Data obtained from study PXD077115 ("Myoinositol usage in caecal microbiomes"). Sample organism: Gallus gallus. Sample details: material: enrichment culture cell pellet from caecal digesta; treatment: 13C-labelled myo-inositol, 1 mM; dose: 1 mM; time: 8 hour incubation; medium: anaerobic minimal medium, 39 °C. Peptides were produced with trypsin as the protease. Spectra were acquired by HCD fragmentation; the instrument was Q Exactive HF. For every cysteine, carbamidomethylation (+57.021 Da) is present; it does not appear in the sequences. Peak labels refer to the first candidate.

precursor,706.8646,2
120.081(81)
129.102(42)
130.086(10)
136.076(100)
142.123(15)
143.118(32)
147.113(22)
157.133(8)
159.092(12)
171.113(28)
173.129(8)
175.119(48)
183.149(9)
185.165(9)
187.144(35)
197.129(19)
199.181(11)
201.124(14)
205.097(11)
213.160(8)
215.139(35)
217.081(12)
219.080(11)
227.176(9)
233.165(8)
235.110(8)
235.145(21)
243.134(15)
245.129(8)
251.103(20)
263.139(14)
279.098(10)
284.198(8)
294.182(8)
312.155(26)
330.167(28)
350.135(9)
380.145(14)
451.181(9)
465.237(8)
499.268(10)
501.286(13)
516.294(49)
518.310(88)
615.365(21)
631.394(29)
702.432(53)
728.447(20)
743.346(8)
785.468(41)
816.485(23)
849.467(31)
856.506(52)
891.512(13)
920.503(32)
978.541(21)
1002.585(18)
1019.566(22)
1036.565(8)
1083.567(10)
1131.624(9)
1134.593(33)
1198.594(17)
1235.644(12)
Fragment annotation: 175.119 (y1) | 518.310 (y4) | 631.394 (y5) | 702.432 (y6) | 849.467 (y7) | 920.503 (y8) | 1083.567 (y9) | 1198.594 (y10) | 215.139 (b2) | 330.167 (b3) | 501.286 (y4-NH3) | 785.468 (y7-CH4SO) | 856.506 (y8-CH4SO) | 1019.566 (y9-CH4SO) | 1134.593 (y10-CH4SO) | 1235.644 (y11-CH4SO) | 197.129 (b2-H2O) | 312.155 (b3-H2O) | 187.144 (a2) | 217.081 (int TD) | 219.080 (int AM[+15.9949]) | 235.110 (int YA) | 245.129 (int PF) | 251.103 (int DY-CO) | 279.098 (int DY) | 350.135 (int DYA) | 380.145 (int TDY) | 451.181 (int TDYA) | 120.081 (immonium F) | 136.076 (immonium Y)
Best candidate: ITDYAM[+15.9949]ALPFVR
Match confidence: 0.99
Modified residues: oxidation on M6; Formula: C65H101N15O18S; Precursor error: -1.6 ppm; Matched intensity: 63%; Bonds covered: 8 of 11; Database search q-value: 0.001; Measured neutral mass: 1411.715 Da; Order not fixed by the main ion series: I1-T2, P9-V11